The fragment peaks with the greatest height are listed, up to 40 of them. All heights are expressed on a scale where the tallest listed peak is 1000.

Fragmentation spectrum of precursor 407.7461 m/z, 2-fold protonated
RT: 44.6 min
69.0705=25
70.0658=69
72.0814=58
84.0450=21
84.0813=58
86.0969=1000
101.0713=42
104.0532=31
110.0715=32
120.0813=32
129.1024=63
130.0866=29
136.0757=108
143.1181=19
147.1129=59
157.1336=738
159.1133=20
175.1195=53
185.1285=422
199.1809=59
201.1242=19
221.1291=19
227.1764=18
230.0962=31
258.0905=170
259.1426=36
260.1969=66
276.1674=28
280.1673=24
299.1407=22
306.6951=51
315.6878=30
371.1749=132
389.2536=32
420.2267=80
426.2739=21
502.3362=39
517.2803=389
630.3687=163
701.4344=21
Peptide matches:
1. AIIPC(cam)IK - more likely than not
2. AILPC(cam)IK - less likely
Peak assignments (best match):
69.0705=25 <none>
70.0658=69 <immonium P>
72.0814=58 <none>
84.0450=21 <none>
84.0813=58 <immonium K-17>
86.0969=1000 <immonium L/I>
101.0713=42 <none>
104.0532=31 <none>
110.0715=32 <none>
120.0813=32 <none>
129.1024=63 <y1-18>
130.0866=29 <y1-17>
136.0757=108 <none>
143.1181=19 <none>
147.1129=59 <y1>
157.1336=738 <a2>
159.1133=20 <none>
175.1195=53 <none>
185.1285=422 <b2>
199.1809=59 <int II-28>
201.1242=19 <none>
221.1291=19 <none>
227.1764=18 <int II>
230.0962=31 <int PC(cam)-28>
258.0905=170 <int PC(cam)>
259.1426=36 <y4(2+)>
260.1969=66 <y2>
276.1674=28 <none>
280.1673=24 <none>
299.1407=22 <none>
306.6951=51 <none>
315.6878=30 <y5(2+)>
371.1749=132 <int IPC(cam)>
389.2536=32 <none>
420.2267=80 <y3>
426.2739=21 <none>
502.3362=39 <none>
517.2803=389 <y4>
630.3687=163 <y5>
701.4344=21 <none>

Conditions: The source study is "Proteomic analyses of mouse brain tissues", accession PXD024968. Sample origin: Mus musculus. The enzyme used for digestion was trypsin. Fragmentation by HCD; spectra measured on Q Exactive HF.